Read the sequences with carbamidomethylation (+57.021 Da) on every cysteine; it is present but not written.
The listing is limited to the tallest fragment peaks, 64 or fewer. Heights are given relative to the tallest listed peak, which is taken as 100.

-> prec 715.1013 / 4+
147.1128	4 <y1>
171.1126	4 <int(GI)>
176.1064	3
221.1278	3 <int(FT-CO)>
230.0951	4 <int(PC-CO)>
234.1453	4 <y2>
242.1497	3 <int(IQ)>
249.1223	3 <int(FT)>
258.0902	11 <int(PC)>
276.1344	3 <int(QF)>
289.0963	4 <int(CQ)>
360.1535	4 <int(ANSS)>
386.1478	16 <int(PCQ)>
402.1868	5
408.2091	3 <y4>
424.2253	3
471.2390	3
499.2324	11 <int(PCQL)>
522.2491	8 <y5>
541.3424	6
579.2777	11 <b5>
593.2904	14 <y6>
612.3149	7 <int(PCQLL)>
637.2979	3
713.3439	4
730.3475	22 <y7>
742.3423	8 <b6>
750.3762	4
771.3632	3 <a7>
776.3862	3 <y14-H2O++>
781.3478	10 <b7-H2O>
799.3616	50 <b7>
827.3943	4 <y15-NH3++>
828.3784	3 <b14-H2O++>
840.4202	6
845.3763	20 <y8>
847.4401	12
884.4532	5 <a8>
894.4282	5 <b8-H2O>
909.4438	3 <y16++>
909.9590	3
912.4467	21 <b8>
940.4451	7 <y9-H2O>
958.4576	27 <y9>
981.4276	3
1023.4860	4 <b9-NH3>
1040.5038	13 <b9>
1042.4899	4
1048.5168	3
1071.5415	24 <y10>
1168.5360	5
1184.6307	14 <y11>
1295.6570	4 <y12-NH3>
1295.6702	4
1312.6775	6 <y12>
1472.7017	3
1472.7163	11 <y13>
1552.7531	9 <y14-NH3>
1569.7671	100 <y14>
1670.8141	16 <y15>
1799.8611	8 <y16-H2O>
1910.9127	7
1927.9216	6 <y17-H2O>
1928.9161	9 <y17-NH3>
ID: KYESAYGIQFTPCQLLLDHANSSSK
Assignment confidence: 99%
Modified residues: only the fixed ones; Molecular formula: C126H193N33O41S; Precursor mass error: +0.3 ppm; Share of listed intensity explained: 87%; Cleavages seen: 19 of 24; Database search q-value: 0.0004; Source protein: Trifunctional enzyme subunit alpha, mitochondrial (Hadha, G3GXQ3); Protein positions: 735-759; Neutral mass: 2856.376 Da; Order not shown by the fragments: K1-A5

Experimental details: Derived from Cricetulus griseus. Conditions of this sample: strain: CHO cells; material: cells; extract: membrane fraction. Enzyme: trypsin. What were the spectra measured on? Q Exactive HF. Processing: isotope clusters collapsed and converted to charge 1; other peaks left as measured.